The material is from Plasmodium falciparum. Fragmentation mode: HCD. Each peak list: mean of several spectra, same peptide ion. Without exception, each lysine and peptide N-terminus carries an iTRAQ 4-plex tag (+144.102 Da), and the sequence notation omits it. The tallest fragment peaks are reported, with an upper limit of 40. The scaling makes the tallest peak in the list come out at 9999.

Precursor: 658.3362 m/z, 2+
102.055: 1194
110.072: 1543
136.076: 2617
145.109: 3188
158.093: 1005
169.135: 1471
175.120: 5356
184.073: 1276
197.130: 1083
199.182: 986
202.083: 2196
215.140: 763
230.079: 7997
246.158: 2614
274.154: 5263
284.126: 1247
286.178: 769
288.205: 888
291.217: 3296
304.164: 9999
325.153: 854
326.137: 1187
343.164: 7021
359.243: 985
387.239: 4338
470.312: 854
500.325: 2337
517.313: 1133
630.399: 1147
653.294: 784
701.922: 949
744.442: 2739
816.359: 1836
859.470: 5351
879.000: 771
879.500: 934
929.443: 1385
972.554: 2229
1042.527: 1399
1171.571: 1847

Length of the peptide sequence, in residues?
9 residues long.

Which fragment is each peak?
mz,ion
175.120,y1 +R
304.164,y2 +E
653.294,y5 +SFD
816.359,y6 +Y
929.443,y7 +I
1042.527,y8 +I
274.154,b1 +E
387.239,b2 +I
500.325,b3 +I
158.093,y1-NH3
246.158,a1
359.243,a2
102.055,imm(E)
136.076,imm(Y)
145.109,whole tag

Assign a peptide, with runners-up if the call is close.
EIIYSFDER (confidence 99%)

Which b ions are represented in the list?
b1, b2 and b3.

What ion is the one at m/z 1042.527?
You are looking at y8 at m/z 1042.527, which corresponds to the last 8 residues (IIYSFDER), charge 1+.

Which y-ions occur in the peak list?
y1, y2, y5, y6, y7 and y8.